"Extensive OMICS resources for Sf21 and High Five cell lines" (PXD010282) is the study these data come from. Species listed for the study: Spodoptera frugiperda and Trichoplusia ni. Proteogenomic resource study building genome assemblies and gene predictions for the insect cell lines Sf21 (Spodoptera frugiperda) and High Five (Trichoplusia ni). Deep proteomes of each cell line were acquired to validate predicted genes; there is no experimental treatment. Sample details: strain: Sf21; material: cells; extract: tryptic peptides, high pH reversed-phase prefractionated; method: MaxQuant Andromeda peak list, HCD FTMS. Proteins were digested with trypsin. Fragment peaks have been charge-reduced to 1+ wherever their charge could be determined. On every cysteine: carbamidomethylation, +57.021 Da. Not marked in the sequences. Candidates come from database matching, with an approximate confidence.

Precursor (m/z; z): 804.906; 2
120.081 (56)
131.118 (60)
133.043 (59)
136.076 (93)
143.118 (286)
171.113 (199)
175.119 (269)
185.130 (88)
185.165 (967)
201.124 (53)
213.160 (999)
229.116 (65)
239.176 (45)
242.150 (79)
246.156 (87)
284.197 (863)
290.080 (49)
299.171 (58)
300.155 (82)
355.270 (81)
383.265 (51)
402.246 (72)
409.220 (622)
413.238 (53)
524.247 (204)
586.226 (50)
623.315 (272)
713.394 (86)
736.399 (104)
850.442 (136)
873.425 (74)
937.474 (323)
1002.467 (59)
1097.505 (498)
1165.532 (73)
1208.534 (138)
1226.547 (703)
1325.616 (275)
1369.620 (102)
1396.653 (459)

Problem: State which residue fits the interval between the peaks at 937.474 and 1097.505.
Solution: Taking the difference yields 160.031, in agreement with cysteine (C) with carbamidomethylation, residue mass 160.031.

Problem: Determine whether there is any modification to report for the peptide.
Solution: No modifications to list.

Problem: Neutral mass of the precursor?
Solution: The calculation (m/z − 1.00728) × 2 returns 1607.797 Da.

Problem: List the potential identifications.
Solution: VIAVECSNIVDYAR - very high, 99%

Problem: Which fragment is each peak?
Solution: 213.160 [b2] | 185.165 [a2] | 284.197 [b3] | 1226.547 [y10] | 409.220 [y3] | 1097.505 [y9] | 1396.653 [y12] | 937.474 [y8] | 143.118 [AV-CO internal] | 1325.616 [y11] | 623.315 [y5] | 175.119 [y1] | 524.247 [y4] | 171.113 [AV internal] | 1208.534 [y10-H2O] | 850.442 [y7] | 736.399 [y6] | 136.076 [immonium Y] | 185.130 [IA internal] | 246.156 [y2] | 300.155 [AVE internal] | 355.270 [a4] | 229.116 [VE internal] | 133.043 [immonium C(cam)] | 413.238 [IAVE internal] | 201.124 [VE-CO internal] | 383.265 [b4] | 290.080 [EC internal]